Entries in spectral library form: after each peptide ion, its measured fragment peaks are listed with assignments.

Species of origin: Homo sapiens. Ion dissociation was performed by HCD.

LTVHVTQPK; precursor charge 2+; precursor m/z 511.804
[
72.081: 637 "immonium V"
74.061: 161 "immonium T"
84.045: 133 "immonium Q-NH3"
84.081: 304 "immonium K-NH3"
86.097: 999 "immonium L/I"
87.056: 52
101.071: 134 "immonium Q"
104.053: 89
110.072: 653 "immonium H"
120.081: 220
129.066: 47
129.102: 420 "y1-H2O"
130.086: 100 "y1-NH3"
136.076: 417
141.066: 50
142.123: 46
147.113: 281 "y1"
149.023: 98
171.076: 76
173.129: 123
175.118: 183
177.102: 251
186.124: 175
187.144: 268 "a2"
195.112: 78
197.129: 191 "b2-H2O"
199.181: 100
205.097: 104
209.140: 101
215.139: 258 "b2"
223.155: 85
225.099: 45
226.155: 157 "y2-H2O"
237.137: 204 "y4²⁺"
244.165: 793 "y2"
251.151: 125
253.092: 125
296.197: 106 "b3-H2O"
338.182: 122 "int TVH"
355.203: 994 "y6²⁺"
372.222: 90 "y3"
404.738: 409 "y7²⁺"
414.250: 66
423.267: 49
447.267: 152
451.269: 169 "b4"
455.261: 260 "y8²⁺"
458.248: 125
466.243: 86 "int HVTQ"
473.271: 291 "y4"
534.271: 68
544.319: 94
550.336: 47 "b5"
554.340: 246
572.341: 374 "y5"
655.386: 130
664.391: 46
668.408: 82
673.367: 50
709.401: 472 "y6"
763.451: 50
779.439: 102 "b7"
808.470: 238 "y7"
818.449: 171
]
Confidence: almost certain

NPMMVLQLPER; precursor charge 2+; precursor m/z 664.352
[
153.103: 70
167.083: 25
175.120: 176 "y1"
184.109: 48 "a2"
184.239: 24
185.426: 27
195.078: 135 "b2-NH3"
201.106: 133 "int PM-CO"
212.104: 303 "b2"
229.101: 200 "int PM"
231.116: 39 "int MV"
245.096: 182
263.089: 53 "int MM"
284.107: 62
308.107: 150
309.091: 155
315.148: 49 "a3"
322.124: 38
325.135: 46 "b3-H2O"
326.118: 359 "b3-NH3"
341.219: 63 "int VLQ"
343.146: 398 "b3"
360.143: 32 "int PMM"
362.160: 37 "int MMV"
376.137: 159
384.188: 142 "y3-NH3"
386.168: 58
398.126: 38
401.217: 313 "y3"
457.161: 140 "b4-NH3"
459.213: 37 "int PMMV"
474.184: 146 "b4"
497.274: 42 "y4-NH3"
514.299: 301 "y4"
556.228: 68 "b5-NH3"
559.214: 33
573.255: 56 "b5"
600.251: 47
607.329: 64 "y10²⁺"
625.334: 44 "y5-NH3"
642.362: 529 "y5"
646.227: 38
647.325: 127
709.198: 46
755.445: 807 "y6"
854.514: 753 "y7"
866.777: 39
915.309: 47
978.630: 38
985.554: 999 "y8"
1095.547: 41
1116.595: 294 "y9"
]
Confidence: almost certain

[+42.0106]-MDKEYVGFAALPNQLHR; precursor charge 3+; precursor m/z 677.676
[
120.081: 196 "immonium F"
129.103: 18
174.058: 23 "b1"
175.119: 55 "y1"
212.104: 18 "int PN"
226.119: 14
244.128: 17 "int DK"
276.135: 18 "int GFA"
312.178: 34 "y2"
340.160: 24 "int PNQ"
374.199: 19 "y6-NH3²⁺"
382.712: 265 "y6²⁺"
425.260: 26 "y3"
433.191: 15 "b7²⁺"
439.254: 47 "y7²⁺"
506.726: 78 "b8²⁺"
528.213: 24 "b4-H2O"
542.245: 82 "b9²⁺"
546.224: 37 "b4"
553.322: 35 "y4"
667.368: 65 "y5"
692.335: 32
709.286: 44 "b5"
747.392: 52 "y6-NH3"
764.417: 999 "y6"
808.355: 29 "b6"
839.395: 24
847.370: 21 "b7-H2O"
865.378: 180 "b7"
877.505: 104 "y7"
910.433: 18
948.539: 103 "y8"
981.468: 37
984.453: 17 "a8"
1012.447: 97 "b8"
1019.576: 49 "y9"
1083.487: 58 "b9"
1084.475: 29
1136.512: 16 "b10-H2O"
1154.521: 89 "b10"
1267.601: 15 "b11"
]
Confidence: almost certain